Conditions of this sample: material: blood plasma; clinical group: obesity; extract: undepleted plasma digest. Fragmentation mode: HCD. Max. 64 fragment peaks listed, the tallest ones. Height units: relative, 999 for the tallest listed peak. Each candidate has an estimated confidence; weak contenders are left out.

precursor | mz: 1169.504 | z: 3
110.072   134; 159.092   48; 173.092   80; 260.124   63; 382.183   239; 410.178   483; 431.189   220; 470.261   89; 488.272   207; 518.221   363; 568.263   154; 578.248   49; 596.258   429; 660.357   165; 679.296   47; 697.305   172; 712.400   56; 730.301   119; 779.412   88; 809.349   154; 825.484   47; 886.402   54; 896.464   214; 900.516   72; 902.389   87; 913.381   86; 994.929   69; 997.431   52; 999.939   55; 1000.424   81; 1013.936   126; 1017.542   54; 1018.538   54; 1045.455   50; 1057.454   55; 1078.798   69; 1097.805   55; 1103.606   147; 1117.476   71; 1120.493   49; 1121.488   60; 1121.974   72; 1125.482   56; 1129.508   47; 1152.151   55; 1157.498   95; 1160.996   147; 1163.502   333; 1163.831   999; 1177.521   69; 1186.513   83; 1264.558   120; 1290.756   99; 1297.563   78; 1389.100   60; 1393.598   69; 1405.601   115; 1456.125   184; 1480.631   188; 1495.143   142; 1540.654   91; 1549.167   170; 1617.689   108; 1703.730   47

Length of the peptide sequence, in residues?
Length: 35 residues.

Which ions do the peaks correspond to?
110.072 immonium H; 159.092 immonium W; 382.183 a(5)+; 410.178 b(5)+; 431.189 y(5)+; 518.221 y(6)+; 568.263 a(6)+; 578.248 b(6)-H2O+; 596.258 b(6)+; 679.296 b(7)-H2O+; 697.305 b(7)+; 730.301 y(8)+; 809.349 y(16)++; 886.402 y(9)+; 902.389 y(17)++; 913.381 b(9)+; 994.929 y(19)++; 1013.936 b(20)++; 1045.455 y(20)++; 1057.454 b(21)++; 1097.805 y(32)+++; 1117.476 y(22)++; 1120.493 y(11)+; 1121.488 y(33)+++; 1121.974 b(22)++; 1160.996 y(23)++; 1163.502 p-H2O+++; 1163.831 p-NH3+++; 1177.521 y(12)+; 1186.513 b(12)+; 1264.558 y(13)+; 1297.563 y(26)++; 1389.100 b(27)++; 1393.598 y(14)+; 1405.601 y(28)++; 1456.125 y(29)++; 1480.631 y(15)+; 1495.143 b(29)++; 1540.654 y(30)-NH3++; 1549.167 y(30)++; 1617.689 y(16)+; 1703.730 b(18)+

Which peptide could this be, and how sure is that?
GSAGHWTSESSVSGSTGQWHSESGSFRPDSPGSGN
Probability correct: 0.99